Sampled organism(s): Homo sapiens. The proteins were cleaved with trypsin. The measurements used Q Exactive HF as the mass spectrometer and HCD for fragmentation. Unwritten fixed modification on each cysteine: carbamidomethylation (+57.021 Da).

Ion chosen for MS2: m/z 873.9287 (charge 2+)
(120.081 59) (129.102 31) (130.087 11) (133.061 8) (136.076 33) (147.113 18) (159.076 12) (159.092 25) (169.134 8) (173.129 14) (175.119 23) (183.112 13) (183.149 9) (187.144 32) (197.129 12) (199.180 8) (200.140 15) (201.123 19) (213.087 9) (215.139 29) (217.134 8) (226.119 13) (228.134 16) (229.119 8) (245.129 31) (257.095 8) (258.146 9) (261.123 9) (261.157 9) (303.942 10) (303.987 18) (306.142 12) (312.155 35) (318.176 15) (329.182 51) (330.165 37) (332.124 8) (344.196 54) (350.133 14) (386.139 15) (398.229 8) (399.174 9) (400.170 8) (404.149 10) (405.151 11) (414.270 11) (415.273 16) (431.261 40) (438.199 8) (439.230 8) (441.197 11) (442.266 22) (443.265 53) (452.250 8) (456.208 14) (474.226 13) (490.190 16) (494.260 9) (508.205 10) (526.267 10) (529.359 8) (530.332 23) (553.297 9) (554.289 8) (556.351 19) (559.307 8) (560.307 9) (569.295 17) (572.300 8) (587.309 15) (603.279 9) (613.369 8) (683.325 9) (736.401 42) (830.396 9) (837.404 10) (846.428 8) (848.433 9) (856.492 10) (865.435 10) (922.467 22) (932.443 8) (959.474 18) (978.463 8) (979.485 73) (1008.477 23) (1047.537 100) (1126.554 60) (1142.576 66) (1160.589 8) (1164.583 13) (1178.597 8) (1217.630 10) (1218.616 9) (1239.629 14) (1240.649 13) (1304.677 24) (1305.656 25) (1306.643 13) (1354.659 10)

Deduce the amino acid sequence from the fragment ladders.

The uncharged mass of the precursor at m/z 873.9287 (2+) is 1745.843 Da.

The y series goes from the C-terminus, and its starting value is water plus a proton (19.018):
y1 175.119: +156.101 = R
y3 439.230: +264.111 = a mass that would fit T + Y
y4 526.267: +87.037 = S
y6 736.401: +210.134 = a mass that would fit L/I + P
y7 865.435: +129.034 = E
y8 922.467: +57.032 = G
y9 979.485: +57.018 = G
y10 1126.554: +147.069 = F
y11 1239.629: +113.075 = L/I
y12 1354.659: +115.030 = a gap consistent with D
From the end of the y ladder to the whole peptide (MH+): 392.19 = a stretch of undetermined residues

b ladder from the N-terminus, baseline proton = 1.007:
b2 159.076: +158.069 = a mass that would fit A + S, or G + T
b3 306.142: +147.066 = F
b5 508.205: +202.063 = a mass that would fit A + M, or D + S

From b 306.142, y 1354.659 and the neutral mass: 87.06 = S

What the steps support is [gap 158.069]FS[gap 115.030]LFGGE[gap 210.134]S[gap 264.111]R; they leave the rest open. I and L are not distinguished.

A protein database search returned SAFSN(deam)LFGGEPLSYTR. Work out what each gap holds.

SA accounts for the 158.069 gap (calc. 158.069).
N(deam) accounts for the 115.030 gap (calc. 115.027).
PL accounts for the 210.134 gap (calc. 210.137).
YT accounts for the 264.111 gap (calc. 264.111).
Peptide mass: 1745.826 Da (calculated).

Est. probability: 0.90
Fragment annotation:
120.081 Imm-F
136.076 Imm-Y
159.076 b2
175.119 y1
306.142 b3
332.124 int. FSN(deam)-H2O
350.133 int. FSN(deam)
439.230 y3
490.190 b5-H2O
508.205 b5
526.267 y4
603.279 b6-H2O
736.401 y6
830.396 y15++
865.435 y7
922.467 y8
979.485 y9
1126.554 y10
1239.629 y11
1354.659 y12